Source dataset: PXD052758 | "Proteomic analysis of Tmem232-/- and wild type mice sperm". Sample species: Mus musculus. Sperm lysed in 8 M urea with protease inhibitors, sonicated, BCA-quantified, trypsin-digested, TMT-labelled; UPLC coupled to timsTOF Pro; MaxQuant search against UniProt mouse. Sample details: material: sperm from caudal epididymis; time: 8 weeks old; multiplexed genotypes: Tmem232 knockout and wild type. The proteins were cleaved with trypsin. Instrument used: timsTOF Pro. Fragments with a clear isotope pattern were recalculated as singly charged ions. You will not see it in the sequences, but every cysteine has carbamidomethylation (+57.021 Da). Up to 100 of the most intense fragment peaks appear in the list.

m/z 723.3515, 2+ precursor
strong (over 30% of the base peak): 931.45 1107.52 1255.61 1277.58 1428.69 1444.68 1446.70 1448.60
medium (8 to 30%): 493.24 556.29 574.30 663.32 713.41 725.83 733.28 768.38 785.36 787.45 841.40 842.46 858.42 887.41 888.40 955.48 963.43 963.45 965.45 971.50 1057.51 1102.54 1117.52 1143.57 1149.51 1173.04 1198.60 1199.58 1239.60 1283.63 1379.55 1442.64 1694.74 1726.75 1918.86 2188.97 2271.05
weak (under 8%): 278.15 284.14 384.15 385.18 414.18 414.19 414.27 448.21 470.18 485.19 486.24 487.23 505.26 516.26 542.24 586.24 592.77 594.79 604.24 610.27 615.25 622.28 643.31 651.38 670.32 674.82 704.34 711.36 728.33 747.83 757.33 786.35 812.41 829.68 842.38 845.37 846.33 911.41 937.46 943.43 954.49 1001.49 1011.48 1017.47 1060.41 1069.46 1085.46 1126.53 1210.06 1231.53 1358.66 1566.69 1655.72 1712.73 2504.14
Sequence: [+26.0157]-YGPMEEPQVIEK
Confidence in the match: 0.35
Other candidates: something else - 0.65
Fragment matches:
971.50	y8
713.41	y6
1199.58	y10
842.46	y7
733.28	b6
1239.60	y11-17
1102.54	y9
586.24	b5-18
604.24	b5
954.49	y8-17